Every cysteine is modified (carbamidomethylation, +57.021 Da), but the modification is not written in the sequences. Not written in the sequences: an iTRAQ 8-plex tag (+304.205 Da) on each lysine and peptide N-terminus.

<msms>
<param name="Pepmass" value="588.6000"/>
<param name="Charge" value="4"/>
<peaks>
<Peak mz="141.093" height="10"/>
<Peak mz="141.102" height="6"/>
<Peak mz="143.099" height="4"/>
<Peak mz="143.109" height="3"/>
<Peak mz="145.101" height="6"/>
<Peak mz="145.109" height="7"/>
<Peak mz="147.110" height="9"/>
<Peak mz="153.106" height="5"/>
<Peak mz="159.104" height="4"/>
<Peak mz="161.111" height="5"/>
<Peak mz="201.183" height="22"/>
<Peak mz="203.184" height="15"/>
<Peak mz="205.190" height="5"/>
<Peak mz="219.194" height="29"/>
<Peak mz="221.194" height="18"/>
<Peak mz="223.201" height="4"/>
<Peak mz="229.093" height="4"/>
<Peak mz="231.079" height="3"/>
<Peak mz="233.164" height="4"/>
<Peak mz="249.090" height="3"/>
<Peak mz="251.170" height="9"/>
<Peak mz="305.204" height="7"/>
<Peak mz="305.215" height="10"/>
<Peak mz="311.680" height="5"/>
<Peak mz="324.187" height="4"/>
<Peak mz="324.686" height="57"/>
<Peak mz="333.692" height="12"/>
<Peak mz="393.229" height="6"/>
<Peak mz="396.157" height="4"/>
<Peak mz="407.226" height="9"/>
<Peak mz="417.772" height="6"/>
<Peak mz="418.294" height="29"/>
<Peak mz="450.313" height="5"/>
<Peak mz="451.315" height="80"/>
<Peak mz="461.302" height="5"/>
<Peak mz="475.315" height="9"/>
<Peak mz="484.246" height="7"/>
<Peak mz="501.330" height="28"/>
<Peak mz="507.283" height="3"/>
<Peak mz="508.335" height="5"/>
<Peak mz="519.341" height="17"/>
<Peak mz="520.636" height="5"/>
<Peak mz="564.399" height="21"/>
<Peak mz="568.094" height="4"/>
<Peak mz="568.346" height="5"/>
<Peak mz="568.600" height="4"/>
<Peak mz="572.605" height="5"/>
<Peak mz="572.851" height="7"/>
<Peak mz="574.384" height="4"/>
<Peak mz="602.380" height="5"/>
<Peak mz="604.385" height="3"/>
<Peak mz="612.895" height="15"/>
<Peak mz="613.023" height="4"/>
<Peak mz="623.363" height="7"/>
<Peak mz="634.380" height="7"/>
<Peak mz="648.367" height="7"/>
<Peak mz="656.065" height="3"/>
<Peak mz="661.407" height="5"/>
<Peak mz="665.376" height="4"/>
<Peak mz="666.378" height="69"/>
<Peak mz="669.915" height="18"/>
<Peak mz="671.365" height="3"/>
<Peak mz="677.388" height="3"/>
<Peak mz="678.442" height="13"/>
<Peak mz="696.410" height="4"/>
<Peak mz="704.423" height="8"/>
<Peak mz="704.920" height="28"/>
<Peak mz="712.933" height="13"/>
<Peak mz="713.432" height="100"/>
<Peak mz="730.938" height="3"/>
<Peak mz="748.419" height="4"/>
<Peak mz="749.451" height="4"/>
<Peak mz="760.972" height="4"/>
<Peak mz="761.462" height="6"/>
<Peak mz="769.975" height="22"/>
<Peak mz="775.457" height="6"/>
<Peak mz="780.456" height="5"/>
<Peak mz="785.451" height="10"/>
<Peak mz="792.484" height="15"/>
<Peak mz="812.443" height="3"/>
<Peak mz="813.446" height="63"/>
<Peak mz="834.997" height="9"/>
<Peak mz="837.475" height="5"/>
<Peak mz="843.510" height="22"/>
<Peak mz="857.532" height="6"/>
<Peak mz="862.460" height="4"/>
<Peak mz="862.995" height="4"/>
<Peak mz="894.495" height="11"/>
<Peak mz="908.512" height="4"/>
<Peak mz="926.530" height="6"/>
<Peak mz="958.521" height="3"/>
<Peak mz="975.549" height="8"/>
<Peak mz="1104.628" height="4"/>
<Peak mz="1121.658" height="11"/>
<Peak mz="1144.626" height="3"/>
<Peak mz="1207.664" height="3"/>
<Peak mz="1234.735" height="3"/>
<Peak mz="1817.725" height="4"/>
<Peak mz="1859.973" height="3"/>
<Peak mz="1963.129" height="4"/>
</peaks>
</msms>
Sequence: LTM[Oxidation]FLSNKNNIK
Match confidence: firm, 99%
Calculated mass: 2350.3811 Da
Mass error: -4.3 ppm
Matched intensity: 61%
Cleavages seen: 11 of 11
Measured neutral mass: 2350.371 Da
Residues whose order the peaks leave open: none
Labelled peaks:
713.43 y7^2
451.32 y1
666.38 b3
813.45 b4
418.29 b1
501.33 b2-18
704.92 y7-17^2
769.98 y8^2
843.51 y9^2
564.40 y2
669.92 y6^2
519.34 b2
792.48 y4
612.90 y5^2
678.44 y3
894.50 b10^2
785.45 a4
305.22 intact tag
835.00 y9-17^2
704.42 y7-18^2
634.38 int SNK
648.37 b3-18
572.85 prec-64^4 iso1
761.46 y8-17^2
775.46 y4-17
926.53 b5
780.46 b8^2
572.61 prec-64^4
602.38 b3-64
837.48 b9^2
748.42 int SNKN
749.45 b4-64
396.16 int TM[Oxidation]F
908.51 b5-18
760.97 y8-18^2
229.09 int NN
249.09 int TM[Oxidation]
604.39 y5-17^2
231.08 int TM[Oxidation]-18

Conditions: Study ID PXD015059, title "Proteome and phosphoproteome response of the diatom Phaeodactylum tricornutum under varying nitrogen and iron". Taxon: Phaeodactylum tricornutum. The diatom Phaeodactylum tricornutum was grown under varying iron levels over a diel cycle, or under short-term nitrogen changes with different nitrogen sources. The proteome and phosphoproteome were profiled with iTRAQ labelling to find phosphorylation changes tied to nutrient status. Recorded for this sample: material: cells; fraction: fraction 1. Note that the instrument was LTQ Orbitrap Velos.